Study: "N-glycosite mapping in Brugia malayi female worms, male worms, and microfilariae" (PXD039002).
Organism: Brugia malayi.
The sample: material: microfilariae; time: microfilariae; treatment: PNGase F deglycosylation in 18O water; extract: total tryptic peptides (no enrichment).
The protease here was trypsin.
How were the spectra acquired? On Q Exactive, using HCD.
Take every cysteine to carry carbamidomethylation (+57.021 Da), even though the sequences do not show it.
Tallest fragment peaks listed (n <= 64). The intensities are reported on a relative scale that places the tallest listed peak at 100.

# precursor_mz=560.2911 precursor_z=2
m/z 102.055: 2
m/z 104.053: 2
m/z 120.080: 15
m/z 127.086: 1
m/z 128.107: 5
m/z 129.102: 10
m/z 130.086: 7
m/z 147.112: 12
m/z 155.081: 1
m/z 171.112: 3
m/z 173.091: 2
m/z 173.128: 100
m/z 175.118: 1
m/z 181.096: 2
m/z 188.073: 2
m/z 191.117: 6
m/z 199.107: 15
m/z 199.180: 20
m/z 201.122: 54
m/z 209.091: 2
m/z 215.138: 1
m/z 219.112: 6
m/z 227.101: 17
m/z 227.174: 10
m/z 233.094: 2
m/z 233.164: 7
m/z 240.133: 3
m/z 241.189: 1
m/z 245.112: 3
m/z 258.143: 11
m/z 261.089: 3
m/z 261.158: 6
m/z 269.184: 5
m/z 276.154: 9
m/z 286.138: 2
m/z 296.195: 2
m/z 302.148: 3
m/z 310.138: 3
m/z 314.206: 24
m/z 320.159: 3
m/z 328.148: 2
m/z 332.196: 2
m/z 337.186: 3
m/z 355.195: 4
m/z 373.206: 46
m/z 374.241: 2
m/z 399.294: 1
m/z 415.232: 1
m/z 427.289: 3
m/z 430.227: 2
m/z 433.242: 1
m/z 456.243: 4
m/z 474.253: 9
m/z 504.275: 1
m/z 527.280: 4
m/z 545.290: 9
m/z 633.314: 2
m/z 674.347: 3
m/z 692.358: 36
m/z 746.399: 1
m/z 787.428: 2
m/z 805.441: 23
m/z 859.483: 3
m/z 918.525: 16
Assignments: 175.118 -> y1 +R, 504.275 -> y4 +ELS, 633.314 -> y5 +E, 746.399 -> y6 +L, 859.483 -> y7 +L, 261.089 -> b2 +ME, 233.094 -> a2, 102.055 -> Imm-E, 104.053 -> Imm-M
Candidates:
  MELLEELSR [90%]
Modified residues: none | Elemental formula: C47H82N12O17S | Precursor error: +3.1 ppm | Cleavages seen: 5 of 8 | Source protein: Uncharacterized protein (Bma-dig-1, A0A4E9F4E4) | Residues the ladder does not order: M1-E2, E6-S8
Apparently also in the isolation window: SLLIFATPEK/2 at m/z 559.83, with 147.112 -> y1, 201.122 -> b2, 276.154 -> y2, 314.206 -> b3, 373.206 -> y3, 427.289 -> b4, 474.253 -> y4, 545.290 -> y5, 692.358 -> y6, 805.441 -> y7, 918.525 -> y8